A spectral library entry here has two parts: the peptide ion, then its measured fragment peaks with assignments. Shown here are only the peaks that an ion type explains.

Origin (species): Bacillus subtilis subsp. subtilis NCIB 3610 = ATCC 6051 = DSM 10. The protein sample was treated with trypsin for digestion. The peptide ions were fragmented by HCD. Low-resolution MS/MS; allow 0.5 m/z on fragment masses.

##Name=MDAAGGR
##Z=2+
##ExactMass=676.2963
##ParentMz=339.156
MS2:
219.12 <226> (a2) / 229.14 <150> (b2-H2O) / 247.11 <328> (b2) / 272.08 <210> (y3-NH3) / 289.16 <255> (y3) / 318.12 <88> (b3) / 343.18 <100> (y4-NH3) / 360.18 <299> (y4)
414.15 <80> (y5-NH3) / 431.18 <888> (y5) / 432.15 <171> (y5 M+1) / 546.16 <999> (y6) / 547.18 <214> (y6 M+1)
Match probability: 0.95

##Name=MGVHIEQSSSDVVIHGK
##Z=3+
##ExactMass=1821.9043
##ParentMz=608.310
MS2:
204.19 <283> (y2 or b4-H2O²⁺) / 213.17 <192> (b4²⁺) / 326.70 <140> (y6²⁺) / 341.23 <999> (y3) / 398.40 <221> (b7²⁺) / 425.15 <346> (b4) / 427.63 <128> (y8²⁺) / 441.89 <110> (b8²⁺)
454.20 <654> (y4) / 455.23 <84> (y4 M+1) / 471.28 <94> (y9²⁺) / 536.20 <142> (y5-NH3) / 538.19 <293> (b5) / 539.10 <77> (b5 M+1) / 553.23 <742> (y5) / 554.21 <174> (y5 M+1)
586.50 <182> (b11²⁺) / 652.28 <375> (y6) / 653.30 <89> (y6 M+1) / 667.25 <359> (b6) / 668.32 <79> (b6 M+1) / 676.23 <82> (b13-H2O²⁺) / 767.32 <355> (y7) / 795.26 <267> (b7)
796.31 <105> (b7 M+1) / 846.59 <188> (y16²⁺) / 854.40 <405> (y8) / 855.55 <130> (y8 M+1) / 864.29 <128> (b8-H2O) / 865.34 <90> (b8-H2O M+1) / 882.38 <171> (b8) / 941.40 <162> (y9)
951.35 <81> (b9-H2O) / 1028.47 <90> (y10) / 1171.47 <233> (b11) / 1172.56 <112> (b11 M+1)
Match probability: 0.99